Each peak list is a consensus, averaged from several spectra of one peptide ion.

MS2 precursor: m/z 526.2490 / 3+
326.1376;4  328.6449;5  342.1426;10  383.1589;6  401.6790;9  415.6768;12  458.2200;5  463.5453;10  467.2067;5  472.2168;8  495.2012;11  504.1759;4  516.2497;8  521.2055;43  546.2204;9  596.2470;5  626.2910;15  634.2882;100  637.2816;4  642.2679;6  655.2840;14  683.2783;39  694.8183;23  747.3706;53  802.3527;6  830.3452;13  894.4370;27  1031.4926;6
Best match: STHGYHFILC[Carbamidomethyl]EGR (prob. 0.99)
Formula: C69H101N21O20S | Theoretical neutral mass: 1575.7252 Da
Annotation: 326.1376: b3, 342.1426: b6²⁺, 383.1589: b4, 415.6768: b7²⁺, 463.5453: y11³⁺, 472.2168: b8²⁺, 495.2012: int HGYH, 504.1759: y4-NH3, 516.2497: y8²⁺, 521.2055: y4, 546.2204: b5, 626.2910: y10²⁺, 634.2882: y5, 655.2840: a6, 683.2783: b6, 694.8183: y11²⁺, 747.3706: y6, 802.3527: a7, 830.3452: b7, 894.4370: y7, 1031.4926: y8

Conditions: Sample organism: Zea mays. Fragmentation was carried out by CID.